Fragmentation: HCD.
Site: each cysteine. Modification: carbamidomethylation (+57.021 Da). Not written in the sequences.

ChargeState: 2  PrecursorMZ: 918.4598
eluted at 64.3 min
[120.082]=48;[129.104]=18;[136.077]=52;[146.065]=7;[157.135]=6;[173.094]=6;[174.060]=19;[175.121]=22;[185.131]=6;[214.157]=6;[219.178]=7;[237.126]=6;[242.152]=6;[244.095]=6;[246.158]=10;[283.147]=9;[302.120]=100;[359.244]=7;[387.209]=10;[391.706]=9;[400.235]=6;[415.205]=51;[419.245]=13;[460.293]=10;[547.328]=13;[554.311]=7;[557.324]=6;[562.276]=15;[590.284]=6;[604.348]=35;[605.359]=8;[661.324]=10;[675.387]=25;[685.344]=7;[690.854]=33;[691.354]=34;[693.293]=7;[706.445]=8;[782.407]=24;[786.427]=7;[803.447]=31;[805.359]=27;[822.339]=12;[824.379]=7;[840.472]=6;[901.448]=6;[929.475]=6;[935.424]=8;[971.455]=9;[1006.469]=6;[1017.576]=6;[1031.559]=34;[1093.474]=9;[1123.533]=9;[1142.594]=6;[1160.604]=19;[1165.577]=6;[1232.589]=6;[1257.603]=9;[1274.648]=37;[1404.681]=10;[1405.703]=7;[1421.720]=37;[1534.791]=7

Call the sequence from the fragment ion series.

The neutral mass of the precursor (m/z 918.4598, 2+) is 1834.905 Da.

y series, read from the C-terminus, starting from water plus a proton (19.018):
y1 175.121: +156.103 = R
y2 246.158: +71.037 = A
y3 359.244: +113.086 = L/I
y4 460.293: +101.049 = T
y5 547.328: +87.035 = S
y6 604.348: +57.020 = G
y7 675.387: +71.039 = A
y8 803.447: +128.060 = Q
y10 1031.559: +228.112 = a gap that could be D + L/I, or E + V, or M + P
y11 1160.604: +129.045 = E
y12 1274.648: +114.044 = N
y13 1421.720: +147.072 = F
y14 1534.791: +113.071 = L/I
Last y ion to MH+: 301.12 = a gap that could be D + W

b ladder from the N-terminus, baseline proton = 1.007:
b1 174.060: +173.053 = M with the terminal +42.01
b2 302.120: +128.060 = Q
b3 415.205: +113.085 = L/I
b4 562.276: +147.071 = F
b6 805.359: +243.083 = a gap that could be D + Q, or E + N, or G + W

From these steps alone: [+42.0106]-MQLFNE[228.112]QAGSTLAR. Leu and Ile weigh the same, so both are written L.

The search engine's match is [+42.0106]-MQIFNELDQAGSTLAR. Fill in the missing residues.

The gap of 228.112 is LD, calculated 228.111.
Peptide mass: 1834.888 Da (calculated).

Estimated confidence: very high
Peak identities: 120.082 [Imm-F]; 146.065 [a1]; 157.135 [int(LA-CO)]; 174.060 [b1]; 175.121 [y1]; 185.131 [int(LA)]; 214.157 [int(QI-CO)]; 242.152 [int(QI)]; 244.095 [int(NE)]; 246.158 [y2]; 302.120 [b2]; 359.244 [y3]; 387.209 [a3]; 415.205 [b3]; 460.293 [y4]; 547.328 [y5]; 562.276 [b4]; 604.348 [y6]; 675.387 [y7]; 786.427 [y8-NH3]; 803.447 [y8]; 805.359 [b6]; 901.448 [y9-NH3]; 1031.559 [y10]; 1142.594 [y11-H2O]; 1160.604 [y11]; 1274.648 [y12]; 1404.681 [y13-NH3]; 1421.720 [y13]; 1534.791 [y14]